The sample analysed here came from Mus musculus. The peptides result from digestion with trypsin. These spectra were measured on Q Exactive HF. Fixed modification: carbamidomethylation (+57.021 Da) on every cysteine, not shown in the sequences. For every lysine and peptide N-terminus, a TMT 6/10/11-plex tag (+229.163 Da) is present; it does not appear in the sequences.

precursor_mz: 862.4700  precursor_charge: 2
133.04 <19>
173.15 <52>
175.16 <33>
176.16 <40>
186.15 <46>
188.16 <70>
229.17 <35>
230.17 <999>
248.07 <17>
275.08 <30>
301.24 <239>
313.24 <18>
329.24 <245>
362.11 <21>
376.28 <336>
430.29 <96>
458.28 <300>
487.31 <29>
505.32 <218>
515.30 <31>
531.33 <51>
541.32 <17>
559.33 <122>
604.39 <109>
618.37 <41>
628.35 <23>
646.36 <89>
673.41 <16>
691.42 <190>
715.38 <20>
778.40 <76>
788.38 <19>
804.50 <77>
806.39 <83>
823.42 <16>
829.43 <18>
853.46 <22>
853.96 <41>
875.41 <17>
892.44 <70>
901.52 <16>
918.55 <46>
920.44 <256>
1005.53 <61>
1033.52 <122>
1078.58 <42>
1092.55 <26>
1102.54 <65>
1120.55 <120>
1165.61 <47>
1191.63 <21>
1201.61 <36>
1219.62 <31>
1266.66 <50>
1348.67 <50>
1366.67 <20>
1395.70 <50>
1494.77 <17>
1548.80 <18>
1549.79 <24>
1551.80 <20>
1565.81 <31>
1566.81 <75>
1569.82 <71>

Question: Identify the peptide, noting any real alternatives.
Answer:
* VETSCNLSVEK (prob. 99%)

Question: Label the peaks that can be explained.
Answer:
  230.17 intact tag
  376.28 y1
  458.28 b2
  920.44 b6
  329.24 b1
  301.24 a1
  505.32 y2
  691.42 y4
  1033.52 b7
  559.33 b3
  1120.55 b8
  604.39 y3
  430.29 a2
  646.36 b4
  806.39 b5
  804.50 y5
  778.40 a5
  892.44 a6
  1102.54 b8-H2O
  1005.53 a7
  531.33 a3
  1266.66 y9
  1395.70 y10
  1348.67 b10
  1165.61 y8
  918.55 y6
  1078.58 y7
  618.37 a4
  853.96 parent-NH3^2+
  1201.61 b9-H2O
  1219.62 b9
  275.08 internal-CN
  487.31 y2-H2O
  1092.55 a8
  628.35 b4-H2O
  853.46 parent-H2O^2+
  1191.63 a9
  362.11 internal-SCN
  133.04 immonium C(cam)
  788.38 b5-H2O
  248.07 internal-SC
  541.32 b3-H2O
  901.52 y6-NH3
  673.41 y4-H2O

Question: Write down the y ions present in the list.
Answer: y1, y2, y3, y4, y5, y6, y7, y8, y9 and y10.

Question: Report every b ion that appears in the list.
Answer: b1, b2, b3, b4, b5, b6, b7, b8, b9 and b10.

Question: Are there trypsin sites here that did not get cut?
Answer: No site was missed.